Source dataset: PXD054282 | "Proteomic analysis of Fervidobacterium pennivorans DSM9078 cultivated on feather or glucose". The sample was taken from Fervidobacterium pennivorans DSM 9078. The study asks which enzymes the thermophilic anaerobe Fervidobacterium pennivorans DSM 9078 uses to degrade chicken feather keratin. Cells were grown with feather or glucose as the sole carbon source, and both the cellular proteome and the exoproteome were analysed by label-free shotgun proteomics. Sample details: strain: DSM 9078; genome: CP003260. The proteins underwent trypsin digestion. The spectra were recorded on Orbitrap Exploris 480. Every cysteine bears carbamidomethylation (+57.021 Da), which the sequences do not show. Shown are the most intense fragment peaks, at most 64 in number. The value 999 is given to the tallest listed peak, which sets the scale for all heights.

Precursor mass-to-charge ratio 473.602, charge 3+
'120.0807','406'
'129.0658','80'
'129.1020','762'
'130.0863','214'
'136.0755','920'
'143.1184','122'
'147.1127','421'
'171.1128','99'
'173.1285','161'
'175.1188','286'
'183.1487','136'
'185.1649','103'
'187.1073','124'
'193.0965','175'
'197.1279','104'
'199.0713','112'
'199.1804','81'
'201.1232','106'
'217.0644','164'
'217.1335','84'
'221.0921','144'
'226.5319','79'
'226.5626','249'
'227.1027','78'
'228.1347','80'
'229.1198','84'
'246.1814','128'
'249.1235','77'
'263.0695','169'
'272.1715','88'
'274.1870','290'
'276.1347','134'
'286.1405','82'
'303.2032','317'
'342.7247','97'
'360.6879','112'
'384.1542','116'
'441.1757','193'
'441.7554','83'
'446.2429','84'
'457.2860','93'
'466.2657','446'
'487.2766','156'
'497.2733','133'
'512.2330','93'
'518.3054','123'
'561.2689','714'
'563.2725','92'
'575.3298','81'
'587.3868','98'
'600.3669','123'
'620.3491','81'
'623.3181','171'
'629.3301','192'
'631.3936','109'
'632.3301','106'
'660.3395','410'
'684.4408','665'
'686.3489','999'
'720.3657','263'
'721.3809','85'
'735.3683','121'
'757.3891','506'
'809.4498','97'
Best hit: LVHHLVPSFDVR
Reliability: 90%
Other candidates: nothing close
PTMs: none | Cleavages seen: 6 of 11 | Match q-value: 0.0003 | From protein: Adenylosuccinate synthetase (purA, H9UDX1) | Position in protein: 49-60 | Protein's organism: Fervidobacterium pennivorans | Neutral mass: 1417.784 Da
Peak labels:
- Imm-F, 120.08
- y1, 175.12
- a2, 185.16
- y2, 274.19
- y6++, 360.69
- b4, 487.28
- b5, 600.37
- y5, 623.32
- y6, 720.37